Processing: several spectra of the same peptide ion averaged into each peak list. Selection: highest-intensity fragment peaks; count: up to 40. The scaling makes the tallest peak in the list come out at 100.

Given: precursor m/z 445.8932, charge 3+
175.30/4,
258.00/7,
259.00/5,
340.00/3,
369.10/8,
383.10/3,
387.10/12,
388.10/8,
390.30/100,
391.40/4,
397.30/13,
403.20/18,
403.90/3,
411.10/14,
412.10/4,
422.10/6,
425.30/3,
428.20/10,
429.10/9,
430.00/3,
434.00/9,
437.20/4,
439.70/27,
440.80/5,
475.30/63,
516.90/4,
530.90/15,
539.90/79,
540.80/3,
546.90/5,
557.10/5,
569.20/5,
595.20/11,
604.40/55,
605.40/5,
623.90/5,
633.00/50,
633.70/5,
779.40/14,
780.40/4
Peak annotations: 569.20 [y5+], 779.40 [y7+ +PL], 390.30 [y7++], 475.30 [y9++ +AV], 539.90 [y10++ +E], 604.40 [y11++ +E], 403.20 [y11+++], 633.00 [y12++ +G], 258.00 [b3+ +AGE], 387.10 [b4+ +E], 557.10 [b6+ +AV], 530.90 [y10-H2O++], 595.20 [y11-H2O++], 439.70 [y8++ or b9-H2O++], 780.40 [y7+ isotope]
Best candidate: AGEEAVPLEAGHR
Match probability: 99%
Also possible: n/a
Theoretical neutral mass: 1334.6579 Da | Intensity explained: 76% | Bond coverage: 6 of 12

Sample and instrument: The specimen is from Escherichia coli. Fragment ions were generated by CID. Low-resolution MS/MS; allow 0.5 m/z on fragment masses.